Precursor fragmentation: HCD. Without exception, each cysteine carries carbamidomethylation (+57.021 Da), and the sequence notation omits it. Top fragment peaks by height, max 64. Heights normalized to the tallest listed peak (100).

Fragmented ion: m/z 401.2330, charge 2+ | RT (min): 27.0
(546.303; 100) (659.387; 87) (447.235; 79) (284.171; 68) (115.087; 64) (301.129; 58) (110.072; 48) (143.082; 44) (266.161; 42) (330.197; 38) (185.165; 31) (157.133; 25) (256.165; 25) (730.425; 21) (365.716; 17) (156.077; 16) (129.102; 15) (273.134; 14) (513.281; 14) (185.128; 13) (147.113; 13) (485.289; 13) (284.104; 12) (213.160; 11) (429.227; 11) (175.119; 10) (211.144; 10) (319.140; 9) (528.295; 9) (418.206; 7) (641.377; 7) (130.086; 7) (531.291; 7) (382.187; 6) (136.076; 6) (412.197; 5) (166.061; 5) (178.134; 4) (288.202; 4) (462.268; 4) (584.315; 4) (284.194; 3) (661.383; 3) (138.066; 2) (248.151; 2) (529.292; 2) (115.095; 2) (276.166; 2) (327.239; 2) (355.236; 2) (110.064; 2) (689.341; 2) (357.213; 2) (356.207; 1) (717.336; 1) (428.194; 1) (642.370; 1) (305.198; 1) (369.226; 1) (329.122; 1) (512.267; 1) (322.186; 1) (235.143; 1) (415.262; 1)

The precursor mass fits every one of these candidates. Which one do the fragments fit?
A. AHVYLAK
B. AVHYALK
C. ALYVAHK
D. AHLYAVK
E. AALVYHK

E
Matched fragment ions of the b and y series: 4 for A, 3 for B, 5 for C, 4 for D and 11 for E.

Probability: 99%
Interpreted peaks: y1 = 147.113 | y2 = 284.171 | y3 = 447.235 | y4 = 546.303 | y5 = 659.387 | y5++ = 330.197 | y6 = 730.425 | y6++ = 365.716 | b2 = 143.082 | b3 = 256.165 | b4 = 355.236 | y1-H2O = 129.102 | y1-NH3 = 130.086 | y2-H2O = 266.161 | y3-H2O = 429.227 | y4-H2O = 528.295 | a2 = 115.087 | a4 = 327.239 | internal-AL-CO = 157.133 | internal-AL = 185.128 | internal-LV-CO = 185.165 | internal-LV = 213.160 | internal-YH-CO = 273.134 | internal-ALV = 284.194 | internal-YH = 301.129 | internal-LVYH = 513.281 | Imm-H = 110.072 | Imm-Y = 136.076